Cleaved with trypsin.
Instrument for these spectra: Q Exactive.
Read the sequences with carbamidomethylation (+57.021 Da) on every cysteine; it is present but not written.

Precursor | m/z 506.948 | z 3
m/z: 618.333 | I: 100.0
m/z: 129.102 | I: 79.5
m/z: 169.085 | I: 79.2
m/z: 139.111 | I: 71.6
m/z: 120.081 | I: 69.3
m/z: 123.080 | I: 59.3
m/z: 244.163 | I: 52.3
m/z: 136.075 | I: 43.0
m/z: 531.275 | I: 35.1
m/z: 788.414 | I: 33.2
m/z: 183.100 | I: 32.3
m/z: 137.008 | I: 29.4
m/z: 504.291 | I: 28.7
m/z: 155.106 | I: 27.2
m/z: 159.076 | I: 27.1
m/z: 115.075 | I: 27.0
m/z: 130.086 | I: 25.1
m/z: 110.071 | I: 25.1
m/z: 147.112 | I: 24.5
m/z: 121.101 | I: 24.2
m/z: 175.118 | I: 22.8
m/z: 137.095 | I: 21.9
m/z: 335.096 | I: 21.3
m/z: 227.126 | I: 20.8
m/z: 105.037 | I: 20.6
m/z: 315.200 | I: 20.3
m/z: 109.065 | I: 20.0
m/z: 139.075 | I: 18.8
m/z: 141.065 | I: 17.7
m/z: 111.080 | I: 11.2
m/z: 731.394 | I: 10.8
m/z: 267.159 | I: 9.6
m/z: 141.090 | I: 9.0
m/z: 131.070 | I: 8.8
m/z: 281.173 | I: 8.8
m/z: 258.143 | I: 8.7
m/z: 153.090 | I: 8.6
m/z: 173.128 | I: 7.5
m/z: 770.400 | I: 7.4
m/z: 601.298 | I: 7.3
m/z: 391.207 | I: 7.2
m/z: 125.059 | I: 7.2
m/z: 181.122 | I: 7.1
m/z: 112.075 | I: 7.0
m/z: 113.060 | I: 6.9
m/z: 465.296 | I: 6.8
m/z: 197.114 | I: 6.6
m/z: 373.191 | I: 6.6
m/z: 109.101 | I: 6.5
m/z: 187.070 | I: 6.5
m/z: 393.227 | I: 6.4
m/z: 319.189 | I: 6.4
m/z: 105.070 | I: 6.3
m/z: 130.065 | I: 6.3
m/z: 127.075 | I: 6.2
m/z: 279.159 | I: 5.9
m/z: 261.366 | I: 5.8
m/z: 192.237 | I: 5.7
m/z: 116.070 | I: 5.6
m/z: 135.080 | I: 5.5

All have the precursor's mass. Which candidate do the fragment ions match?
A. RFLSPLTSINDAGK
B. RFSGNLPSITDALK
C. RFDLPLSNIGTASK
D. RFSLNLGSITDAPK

D, peptide RFSLNLGSITDAPK.

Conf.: very high, 99%
Identified fragments: 120.08 -> imm(F), 129.10 -> y1-H2O, 130.09 -> y1-NH3, 147.11 -> y1, 244.16 -> y2, 258.14 -> int. LGS, 315.20 -> y3, 391.21 -> b3, 504.29 -> b4, 531.28 -> y5, 618.33 -> b5, 731.39 -> y7, 770.40 -> y8-H2O, 788.41 -> y8